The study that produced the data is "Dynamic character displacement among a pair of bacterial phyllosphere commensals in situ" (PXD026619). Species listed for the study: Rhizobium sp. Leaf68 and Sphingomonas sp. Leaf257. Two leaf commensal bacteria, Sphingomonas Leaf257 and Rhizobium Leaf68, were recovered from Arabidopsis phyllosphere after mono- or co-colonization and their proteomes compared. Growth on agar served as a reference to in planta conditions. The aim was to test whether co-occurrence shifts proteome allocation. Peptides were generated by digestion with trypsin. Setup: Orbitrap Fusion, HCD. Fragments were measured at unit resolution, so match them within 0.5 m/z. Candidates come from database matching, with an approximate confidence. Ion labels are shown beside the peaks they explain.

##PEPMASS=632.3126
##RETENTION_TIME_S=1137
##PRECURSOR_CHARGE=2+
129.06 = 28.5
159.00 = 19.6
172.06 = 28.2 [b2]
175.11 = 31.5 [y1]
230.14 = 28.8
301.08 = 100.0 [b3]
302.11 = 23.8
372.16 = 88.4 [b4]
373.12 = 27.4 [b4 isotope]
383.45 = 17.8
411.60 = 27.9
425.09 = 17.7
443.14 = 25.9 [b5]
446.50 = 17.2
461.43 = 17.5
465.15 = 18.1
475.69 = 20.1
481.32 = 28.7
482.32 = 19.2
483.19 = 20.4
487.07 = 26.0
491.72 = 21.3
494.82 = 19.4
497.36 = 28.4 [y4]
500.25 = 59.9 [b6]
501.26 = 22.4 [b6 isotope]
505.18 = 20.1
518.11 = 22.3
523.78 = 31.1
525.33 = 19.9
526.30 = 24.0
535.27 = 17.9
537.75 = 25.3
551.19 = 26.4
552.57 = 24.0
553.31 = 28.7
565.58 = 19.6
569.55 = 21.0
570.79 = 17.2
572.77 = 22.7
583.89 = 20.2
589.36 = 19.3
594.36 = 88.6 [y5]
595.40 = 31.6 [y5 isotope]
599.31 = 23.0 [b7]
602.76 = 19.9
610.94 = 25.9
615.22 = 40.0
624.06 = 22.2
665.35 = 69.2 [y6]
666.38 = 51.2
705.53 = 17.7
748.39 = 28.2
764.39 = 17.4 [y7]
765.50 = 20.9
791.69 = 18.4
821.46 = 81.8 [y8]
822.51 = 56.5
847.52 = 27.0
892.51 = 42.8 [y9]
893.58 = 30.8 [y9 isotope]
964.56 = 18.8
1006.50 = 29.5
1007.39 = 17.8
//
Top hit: (carb)-GAEAAGVAPGHQR
Confidence in the match: 85%
Lower-ranked matches: none
Modified residues: carbamylation on the N-terminus
Molecular formula: C51H82N20O18
Calculated mass: 1262.6116 Da
Mass error: -0.8 ppm
Share of listed intensity explained: 41%
Backbone bonds with an ion: 9 of 12